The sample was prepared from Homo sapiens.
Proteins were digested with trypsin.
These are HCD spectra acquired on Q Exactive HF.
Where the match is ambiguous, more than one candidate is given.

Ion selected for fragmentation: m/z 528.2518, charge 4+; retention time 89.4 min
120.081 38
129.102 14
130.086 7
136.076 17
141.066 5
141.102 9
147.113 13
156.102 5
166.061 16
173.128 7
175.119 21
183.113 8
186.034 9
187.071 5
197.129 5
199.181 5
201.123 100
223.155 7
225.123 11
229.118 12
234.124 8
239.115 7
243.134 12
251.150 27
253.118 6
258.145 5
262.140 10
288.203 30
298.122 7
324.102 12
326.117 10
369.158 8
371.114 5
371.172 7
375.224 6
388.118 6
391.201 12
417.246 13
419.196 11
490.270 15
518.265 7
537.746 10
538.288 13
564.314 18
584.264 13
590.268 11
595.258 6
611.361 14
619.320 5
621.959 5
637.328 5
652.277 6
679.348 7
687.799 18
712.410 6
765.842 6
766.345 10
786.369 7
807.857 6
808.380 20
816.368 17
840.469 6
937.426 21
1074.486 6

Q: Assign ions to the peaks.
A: 175.119 = y(1); 288.203 = y(2); 417.246 = y(3); 564.314 = y(4); 808.380 = y(6); 937.426 = y(7); 1074.486 = y(8); 537.746 = y(8)(2+); 595.258 = y(9)(2+); 652.277 = y(10)(2+); 687.799 = y(11)(2+); 765.842 = y(13)(2+); 816.368 = y(14)(2+); 590.268 = y(15)(3+); 229.118 = b(2); 637.328 = b(6); 807.857 = y(14)-NH3(2+); 619.320 = b(6)-H2O; 201.123 = a(2); 223.155 = IH-CO internal; 225.123 = EL-H2O internal; 239.115 = HT internal; 243.134 = EL internal; 251.150 = IH internal; 258.145 = TGV internal; 120.081 = immonium F; 766.345 = y(13)(2+) isotope

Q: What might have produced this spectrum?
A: {"DLIHTGVANDHEEDFELR": 0.99}

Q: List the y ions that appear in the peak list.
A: y1, y2, y3, y4, y6, y7, y8, y9, y10, y11, y13, y14 and y15.

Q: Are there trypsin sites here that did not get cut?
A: None were missed.

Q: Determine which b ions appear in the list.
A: b2 and b6.